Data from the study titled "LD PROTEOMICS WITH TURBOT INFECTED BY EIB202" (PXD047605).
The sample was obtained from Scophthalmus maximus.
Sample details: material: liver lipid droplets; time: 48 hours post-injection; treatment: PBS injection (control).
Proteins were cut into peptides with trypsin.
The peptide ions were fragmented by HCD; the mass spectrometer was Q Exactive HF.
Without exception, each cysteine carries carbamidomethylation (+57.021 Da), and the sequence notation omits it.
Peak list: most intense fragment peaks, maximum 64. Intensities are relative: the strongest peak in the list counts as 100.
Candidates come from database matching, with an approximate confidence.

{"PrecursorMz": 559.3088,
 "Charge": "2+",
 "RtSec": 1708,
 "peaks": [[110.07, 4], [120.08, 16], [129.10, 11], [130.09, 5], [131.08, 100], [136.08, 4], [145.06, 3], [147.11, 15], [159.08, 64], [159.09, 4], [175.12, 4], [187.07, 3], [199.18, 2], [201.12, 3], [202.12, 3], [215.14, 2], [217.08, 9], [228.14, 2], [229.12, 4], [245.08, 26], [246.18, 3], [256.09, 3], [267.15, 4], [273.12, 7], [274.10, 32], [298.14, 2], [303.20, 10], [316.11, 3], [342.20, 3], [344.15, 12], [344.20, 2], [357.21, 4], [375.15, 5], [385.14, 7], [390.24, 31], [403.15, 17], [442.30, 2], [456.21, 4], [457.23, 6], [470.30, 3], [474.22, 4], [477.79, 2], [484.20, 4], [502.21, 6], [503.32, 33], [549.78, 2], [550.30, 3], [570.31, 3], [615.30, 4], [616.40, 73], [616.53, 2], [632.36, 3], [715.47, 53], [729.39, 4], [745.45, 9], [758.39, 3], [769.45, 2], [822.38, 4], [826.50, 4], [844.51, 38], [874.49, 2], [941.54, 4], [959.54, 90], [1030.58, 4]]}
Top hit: SADEVLISGVK
Est. probability: 99%
Mods: none | Error: +0.4 ppm | Intensity explained: 87% | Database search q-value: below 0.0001 | Source protein: Sorting nexin (snx5, A0A2U9CCB5) | Position in protein: 188-198 | Precursor neutral mass: 1116.603 Da | Order not shown by the fragments: none
Assignments:
147.11,y1 +K
246.18,y2 +V
303.20,y3 +G
390.24,y4 +S
503.32,y5 +I
616.40,y6 +L
715.47,y7 +V
844.51,y8 +E
959.54,y9 +D
1030.58,y10 +A
159.08,b2 +SA
274.10,b3 +D
403.15,b4 +E
502.21,b5 +V
615.30,b6 +L
129.10,y1-H2O
130.09,y1-NH3
826.50,y8-H2O
941.54,y9-H2O
256.09,b3-H2O
385.14,b4-H2O
484.20,b5-H2O
131.08,a2
375.15,a4
474.22,a5
550.30,prec-H2O++
145.06,int SG
187.07,int AD
201.12,int IS
217.08,int DE-CO
229.12,int EV
245.08,int DE
316.11,int ADE
342.20,int EVL
344.15,int DEV
357.21,int ISGV
457.23,int DEVL